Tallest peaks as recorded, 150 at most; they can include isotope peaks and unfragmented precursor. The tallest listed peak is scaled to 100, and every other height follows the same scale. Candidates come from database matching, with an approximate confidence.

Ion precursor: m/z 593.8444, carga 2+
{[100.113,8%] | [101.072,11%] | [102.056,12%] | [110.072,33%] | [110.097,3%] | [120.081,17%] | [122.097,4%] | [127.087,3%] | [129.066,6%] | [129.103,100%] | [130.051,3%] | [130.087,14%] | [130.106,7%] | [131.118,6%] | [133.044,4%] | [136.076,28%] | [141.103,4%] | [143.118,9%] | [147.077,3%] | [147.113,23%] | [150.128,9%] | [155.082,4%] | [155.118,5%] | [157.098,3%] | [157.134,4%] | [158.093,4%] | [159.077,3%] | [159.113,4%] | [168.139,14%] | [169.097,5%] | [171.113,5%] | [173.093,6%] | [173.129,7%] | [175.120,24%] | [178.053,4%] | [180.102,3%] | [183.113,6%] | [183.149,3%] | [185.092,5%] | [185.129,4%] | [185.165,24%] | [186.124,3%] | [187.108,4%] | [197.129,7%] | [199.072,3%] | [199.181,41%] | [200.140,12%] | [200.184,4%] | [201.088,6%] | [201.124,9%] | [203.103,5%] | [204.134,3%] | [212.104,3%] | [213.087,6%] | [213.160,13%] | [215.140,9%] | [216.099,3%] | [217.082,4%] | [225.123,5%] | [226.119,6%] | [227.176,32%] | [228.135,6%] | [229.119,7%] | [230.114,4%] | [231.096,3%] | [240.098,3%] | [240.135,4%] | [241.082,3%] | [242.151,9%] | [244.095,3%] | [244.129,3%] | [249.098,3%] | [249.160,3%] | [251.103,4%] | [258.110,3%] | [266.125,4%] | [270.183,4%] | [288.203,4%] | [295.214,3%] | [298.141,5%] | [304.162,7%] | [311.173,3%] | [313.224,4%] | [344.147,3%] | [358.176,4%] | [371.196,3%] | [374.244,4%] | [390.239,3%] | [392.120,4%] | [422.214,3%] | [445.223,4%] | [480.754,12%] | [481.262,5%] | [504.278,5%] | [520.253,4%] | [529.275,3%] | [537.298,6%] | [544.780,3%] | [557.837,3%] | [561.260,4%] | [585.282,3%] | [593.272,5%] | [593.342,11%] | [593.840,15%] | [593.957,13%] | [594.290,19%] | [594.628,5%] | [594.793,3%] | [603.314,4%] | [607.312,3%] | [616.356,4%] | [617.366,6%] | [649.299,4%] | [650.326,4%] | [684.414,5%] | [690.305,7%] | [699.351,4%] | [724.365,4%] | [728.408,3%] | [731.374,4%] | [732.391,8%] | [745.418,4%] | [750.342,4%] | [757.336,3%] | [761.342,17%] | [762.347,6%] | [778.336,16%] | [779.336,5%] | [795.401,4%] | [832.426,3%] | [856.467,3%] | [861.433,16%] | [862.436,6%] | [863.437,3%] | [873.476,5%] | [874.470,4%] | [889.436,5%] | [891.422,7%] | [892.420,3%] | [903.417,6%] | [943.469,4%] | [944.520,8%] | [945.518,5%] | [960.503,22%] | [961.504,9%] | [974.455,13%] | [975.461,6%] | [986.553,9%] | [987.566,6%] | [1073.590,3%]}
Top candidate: LLVEDINKDK
Match confidence: 99%
Mods: none
Monoisotopic mass: 1185.6605 Da
Bonds covered: 8 of 9
Taxon: Homo sapiens
Observed mass: 1185.674 Da
Explained peaks: 102.06 imm. E; 129.10 y1-H2O; 130.09 y1-NH3; 130.11 y1-H2O iso1; 147.11 y1; 199.18 a2; 200.18 a2 iso1; 227.18 b2; 244.13 y2-H2O; 344.15 int VED; 358.18 int NKD; 390.24 y3; 422.21 y7-H2O^2; 480.75 y8^2; 504.28 y4; 537.30 y9^2; 593.84 precursor^2; 617.37 y5; 732.39 y6; 861.43 y7; 862.44 y7 iso1; 863.44 y7 iso2; 943.47 y8-NH3; 960.50 y8; 961.50 y8 iso1; 1073.59 y9

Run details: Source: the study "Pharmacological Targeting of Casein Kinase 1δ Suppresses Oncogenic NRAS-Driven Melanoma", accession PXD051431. organism=Homo sapiens. Recorded for this sample: strain: SK-MEL-103; material: cells; treatment: bait: FLAG-S-NRAS Q61R; extract: tandem affinity purification (anti-FLAG then S-protein). Cleavage enzyme: trypsin. These are HCD spectra acquired on Q Exactive.